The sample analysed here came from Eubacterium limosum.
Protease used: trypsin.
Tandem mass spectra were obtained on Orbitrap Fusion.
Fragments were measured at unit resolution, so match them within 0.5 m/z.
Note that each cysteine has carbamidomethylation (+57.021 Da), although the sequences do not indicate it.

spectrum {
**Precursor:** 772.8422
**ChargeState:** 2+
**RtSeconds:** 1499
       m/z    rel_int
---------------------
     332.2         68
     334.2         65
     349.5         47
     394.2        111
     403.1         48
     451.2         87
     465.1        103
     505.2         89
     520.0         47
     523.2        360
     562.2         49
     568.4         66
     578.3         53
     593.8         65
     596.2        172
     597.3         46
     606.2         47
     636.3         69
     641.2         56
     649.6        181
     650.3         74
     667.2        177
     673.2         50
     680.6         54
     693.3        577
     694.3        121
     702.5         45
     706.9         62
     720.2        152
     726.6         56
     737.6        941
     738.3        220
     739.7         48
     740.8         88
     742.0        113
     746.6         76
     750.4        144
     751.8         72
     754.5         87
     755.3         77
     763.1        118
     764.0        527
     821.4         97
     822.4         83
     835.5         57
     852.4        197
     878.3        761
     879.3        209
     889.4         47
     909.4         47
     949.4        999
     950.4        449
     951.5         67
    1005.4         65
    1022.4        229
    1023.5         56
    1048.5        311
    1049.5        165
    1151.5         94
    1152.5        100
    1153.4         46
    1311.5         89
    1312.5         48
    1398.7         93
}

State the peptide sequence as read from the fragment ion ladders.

Precursor m/z = 772.8422, charge = 2+, neutral mass = 1543.670 Da.

The y series is read from the C-terminus and starts from water plus a proton (19.018):
y(n) 394.2: +375.2 = unidentified residues
y(n) 523.2: +129.0 = E
y(n) 636.3: +113.1 = L/I
y(n) 693.3: +57.0 = G
y(n) 821.4: +128.1 = K/Q
y(n) 878.3: +56.9 = G
y(n) 949.4: +71.1 = A
y(n) 1048.5: +99.1 = V
End of the y ladder to MH+: 496.2 = unidentified residues

b ladder, read from the N-terminal end, beginning with a proton (1.007):
b(n) 334.2: +333.2 = a gap, perhaps F + W, or M(+15.99) + W
b(n) 596.2: +262.0 = a gap, perhaps D + F, or D + M(+15.99), or M + M, or V + Y
b(n) 667.2: +71.0 = A
b(n) 852.4: +185.2 = a gap, perhaps A + N, or G + K/Q
b(n) 909.4: +57.0 = G
b(n) 1022.4: +113.0 = L/I
b(n) 1151.5: +129.1 = E
b(n) 1311.5: +160.0 = C(+57.02)
Gap from the last b ion to MH+ - H2O: 215.2 = a gap, perhaps K/Q + S, or N + T

The complement of y 1048.5 lies 163.0 from b 334.2: Y

Reading, N- to C-terminus: <gap 333.2>YVAG(K/Q)GLEC<gap 215.2> (unresolved stretches are given as masses). I and L are not distinguished.

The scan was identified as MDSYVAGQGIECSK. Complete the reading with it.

MDS accounts for the 333.2 gap (calc. 333.099).
SK accounts for the 215.2 gap (calc. 215.127).
Its calculated mass is 1543.665 Da, and the precursor gives 1543.670.

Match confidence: 99%
Ions assigned: 334.2 (b3) | 394.2 (y3) | 505.2 (y4-H2O) | 523.2 (y4) | 578.3 (b5-H2O) | 596.2 (b5) | 597.3 (b5 M+1) | 606.2 (y11++) | 636.3 (y5) | 649.6 (y12++) | 667.2 (b6) | 693.3 (y6) | 694.3 (y6 M+1) | 764.0 (precursor-H2O++) | 821.4 (y7) | 852.4 (b8) | 878.3 (y8) | 879.3 (y8 M+1) | 909.4 (b9) | 949.4 (y9) | 950.4 (y9 M+1) | 1005.4 (b10-NH3) | 1022.4 (b10) | 1023.5 (b10 M+1) | 1048.5 (y10) | 1049.5 (y10 M+1) | 1151.5 (b11) | 1311.5 (b12) | 1312.5 (b12 M+1)